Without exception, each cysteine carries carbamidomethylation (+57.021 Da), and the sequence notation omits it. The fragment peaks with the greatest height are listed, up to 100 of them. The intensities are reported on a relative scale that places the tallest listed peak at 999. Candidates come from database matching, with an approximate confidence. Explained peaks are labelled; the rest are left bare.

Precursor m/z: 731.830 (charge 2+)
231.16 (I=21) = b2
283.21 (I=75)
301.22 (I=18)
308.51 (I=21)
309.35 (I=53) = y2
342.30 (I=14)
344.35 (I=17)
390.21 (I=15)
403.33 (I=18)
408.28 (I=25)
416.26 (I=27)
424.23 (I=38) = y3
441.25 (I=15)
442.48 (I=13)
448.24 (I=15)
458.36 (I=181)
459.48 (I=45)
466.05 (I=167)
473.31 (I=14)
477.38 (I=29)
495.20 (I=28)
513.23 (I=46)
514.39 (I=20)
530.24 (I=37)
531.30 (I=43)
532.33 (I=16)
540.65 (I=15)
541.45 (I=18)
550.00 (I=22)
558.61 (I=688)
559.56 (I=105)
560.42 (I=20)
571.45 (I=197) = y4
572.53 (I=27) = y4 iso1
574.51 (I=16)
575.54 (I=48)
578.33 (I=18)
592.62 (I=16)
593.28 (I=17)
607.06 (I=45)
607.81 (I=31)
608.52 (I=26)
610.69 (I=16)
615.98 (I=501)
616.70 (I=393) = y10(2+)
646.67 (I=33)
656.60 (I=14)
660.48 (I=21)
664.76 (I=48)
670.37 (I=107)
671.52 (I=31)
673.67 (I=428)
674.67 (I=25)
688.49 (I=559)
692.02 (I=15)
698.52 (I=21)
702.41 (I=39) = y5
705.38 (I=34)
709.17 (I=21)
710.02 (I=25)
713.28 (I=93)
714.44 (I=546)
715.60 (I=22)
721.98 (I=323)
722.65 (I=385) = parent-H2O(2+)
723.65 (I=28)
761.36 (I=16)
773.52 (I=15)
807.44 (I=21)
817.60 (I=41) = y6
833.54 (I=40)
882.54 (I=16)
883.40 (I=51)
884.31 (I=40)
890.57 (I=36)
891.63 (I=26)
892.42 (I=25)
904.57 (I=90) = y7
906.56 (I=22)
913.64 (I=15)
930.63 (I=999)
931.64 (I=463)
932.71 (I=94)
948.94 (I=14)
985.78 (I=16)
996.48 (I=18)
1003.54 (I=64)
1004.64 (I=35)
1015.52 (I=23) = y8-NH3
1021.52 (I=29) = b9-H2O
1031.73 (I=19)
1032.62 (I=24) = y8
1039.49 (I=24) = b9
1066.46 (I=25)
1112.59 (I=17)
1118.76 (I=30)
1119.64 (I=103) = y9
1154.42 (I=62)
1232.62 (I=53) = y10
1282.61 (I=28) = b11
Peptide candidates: {"TELSQSDMFDQR[+6.0201]": 0.99}
Mods: a heavy SILAC label on R12 | Formula: C53[13C]6H93N17O24S | Theoretical neutral mass: 1461.6501 Da | Bonds covered: 10 of 11 | Species: Mus musculus | Measured neutral mass: 1461.645 Da | Order not fixed by the main ion series: T1-E2

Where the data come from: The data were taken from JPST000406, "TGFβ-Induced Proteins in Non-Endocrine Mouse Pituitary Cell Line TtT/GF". The sample was taken from Mus musculus. Sample details: strain: TtT/GF; material: cultured cells; silac mix: vehicle (light) and TGFβ (heavy); fraction: fraction 2. The proteins were cleaved with trypsin. Acquisition instrument: LTQ Orbitrap. Fragments were measured at unit resolution, so match them within 0.5 m/z.